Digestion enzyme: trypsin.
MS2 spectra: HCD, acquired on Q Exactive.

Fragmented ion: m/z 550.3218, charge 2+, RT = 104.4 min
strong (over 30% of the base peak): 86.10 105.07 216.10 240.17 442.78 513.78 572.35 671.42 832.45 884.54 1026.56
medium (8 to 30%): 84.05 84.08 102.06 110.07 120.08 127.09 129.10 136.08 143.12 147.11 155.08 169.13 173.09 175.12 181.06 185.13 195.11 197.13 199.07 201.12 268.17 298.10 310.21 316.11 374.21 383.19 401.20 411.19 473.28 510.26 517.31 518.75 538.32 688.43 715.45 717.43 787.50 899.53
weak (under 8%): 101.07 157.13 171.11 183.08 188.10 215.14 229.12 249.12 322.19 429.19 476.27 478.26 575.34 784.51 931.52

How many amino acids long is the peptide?
Number of residues: 10.

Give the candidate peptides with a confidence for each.
SQPVLVESIK (secure)

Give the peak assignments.
84.05 immonium E-H2O; 84.08 immonium K-NH3; 86.10 immonium L/I; 101.07 immonium Q; 102.06 immonium E; 129.10 y1-H2O; 147.11 y1; 188.10 a2; 199.07 b2-NH3; 216.10 b2; 310.21 int. PVL; 442.78 y8^2; 476.27 y4; 538.32 int. PVLVE; 575.34 y5; 688.43 y6; 787.50 y7; 884.54 y8

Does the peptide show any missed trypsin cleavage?
It has none.